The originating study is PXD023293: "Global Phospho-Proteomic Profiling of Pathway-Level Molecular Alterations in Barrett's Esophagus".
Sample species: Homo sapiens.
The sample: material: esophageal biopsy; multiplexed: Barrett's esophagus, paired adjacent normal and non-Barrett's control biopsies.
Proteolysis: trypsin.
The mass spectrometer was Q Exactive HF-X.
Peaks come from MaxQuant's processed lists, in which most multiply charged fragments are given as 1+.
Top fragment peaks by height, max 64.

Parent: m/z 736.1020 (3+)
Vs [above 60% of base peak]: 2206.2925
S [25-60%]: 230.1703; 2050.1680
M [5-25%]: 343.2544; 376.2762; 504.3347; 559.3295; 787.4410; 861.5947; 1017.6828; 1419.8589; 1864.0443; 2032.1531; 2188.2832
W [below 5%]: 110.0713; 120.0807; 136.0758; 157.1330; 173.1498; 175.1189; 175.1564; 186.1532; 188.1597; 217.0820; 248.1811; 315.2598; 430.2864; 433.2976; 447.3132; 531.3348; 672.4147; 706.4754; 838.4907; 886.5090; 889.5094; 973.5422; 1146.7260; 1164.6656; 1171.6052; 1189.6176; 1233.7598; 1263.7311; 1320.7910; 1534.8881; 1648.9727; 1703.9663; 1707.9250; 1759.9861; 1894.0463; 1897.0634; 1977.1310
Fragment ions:
y(1)+ 376.2762
y(2)+ 447.3132
y(3)+ 504.3347
y(4)+ 861.5947
y(6)+ 1017.6828
y(7)+ 1146.7260
y(8)+ 1233.7598
y(9)+ 1320.7910
y(10)+ 1419.8589
y(11)+ 1534.8881
y(14)+ 1864.0443
b(1)+ 343.2544
b(2)+ 430.2864
b(3)+ 559.3295
b(4)+ 672.4147
b(5)+ 787.4410
b(6)+ 886.5090
b(7)+ 973.5422
b(9)+ 1189.6176
b(13)+ 1759.9861
b(9)-H2O+ 1171.6052
a(1)+ 315.2598
a(3)+ 531.3348
precursor+ 2206.2925
tag ion 230.1703
First choice: (+229.16)-LSEIDVSSEGVK(+229.16)GAK(+229.16), probability 0.99
Mods: a TMT 6/10/11-plex tag on the N-terminus, a TMT 6/10/11-plex tag on K12 and a TMT 6/10/11-plex tag on K15
Molecular formula: C88[13C]12H171N20[15N]3O31
Calculated monoisotopic mass: 2205.2825 Da
Error: +0.8 ppm
Backbone bonds with an ion: 13 of 14
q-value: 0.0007